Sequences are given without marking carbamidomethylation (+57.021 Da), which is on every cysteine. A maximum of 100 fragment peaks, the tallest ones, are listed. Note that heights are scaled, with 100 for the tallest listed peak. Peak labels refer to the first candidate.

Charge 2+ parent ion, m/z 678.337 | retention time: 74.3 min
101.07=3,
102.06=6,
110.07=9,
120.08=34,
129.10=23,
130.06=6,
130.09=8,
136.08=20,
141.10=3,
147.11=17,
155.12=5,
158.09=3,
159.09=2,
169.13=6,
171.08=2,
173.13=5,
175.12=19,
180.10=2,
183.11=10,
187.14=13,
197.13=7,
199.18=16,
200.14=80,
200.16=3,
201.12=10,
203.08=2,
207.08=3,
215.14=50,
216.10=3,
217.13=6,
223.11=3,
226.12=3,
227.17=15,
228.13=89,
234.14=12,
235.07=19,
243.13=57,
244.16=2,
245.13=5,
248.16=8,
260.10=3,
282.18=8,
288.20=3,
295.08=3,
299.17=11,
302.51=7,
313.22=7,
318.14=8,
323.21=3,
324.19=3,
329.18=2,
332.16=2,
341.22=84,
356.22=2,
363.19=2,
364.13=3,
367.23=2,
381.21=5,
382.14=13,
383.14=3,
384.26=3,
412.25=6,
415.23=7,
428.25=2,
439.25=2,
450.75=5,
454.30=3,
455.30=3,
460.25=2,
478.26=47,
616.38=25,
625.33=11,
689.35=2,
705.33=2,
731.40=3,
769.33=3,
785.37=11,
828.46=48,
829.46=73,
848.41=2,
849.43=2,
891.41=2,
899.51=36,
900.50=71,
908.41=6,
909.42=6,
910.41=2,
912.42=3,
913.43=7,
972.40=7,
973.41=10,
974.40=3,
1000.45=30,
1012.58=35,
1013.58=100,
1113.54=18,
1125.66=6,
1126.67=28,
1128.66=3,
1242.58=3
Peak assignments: 102.06 -> Imm-E; 120.08 -> Imm-F; 129.10 -> y1-H2O; 130.09 -> y1-NH3; 147.11 -> y1; 215.14 -> a2; 234.14 -> y2; 243.13 -> b2; 329.18 -> internal ITN; 332.16 -> internal PFS; 356.22 -> b3; 381.21 -> y3; 439.25 -> b4-H2O; 478.26 -> y4; 625.33 -> y5; 785.37 -> y6; 1000.45 -> y8; 1113.54 -> y9; 1242.58 -> y10
Candidate: LEITNCFPFSK - firm, 99%
Mods: only the fixed ones
Elemental formula: C62H94N14O18S
Calculated mass: 1354.6591 Da
Explained intensity: 24%
Protein match: Eukaryotic translation initiation factor 3 subunit H (100120190, A0A7M7LLN4)
Protein positions: 58-68
Measured neutral mass: 1354.659 Da
Order not shown by the fragments: T4-N5

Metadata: The biological material was derived from Nasonia vitripennis. Digestion protease: trypsin. The instrument used was Q Exactive HF.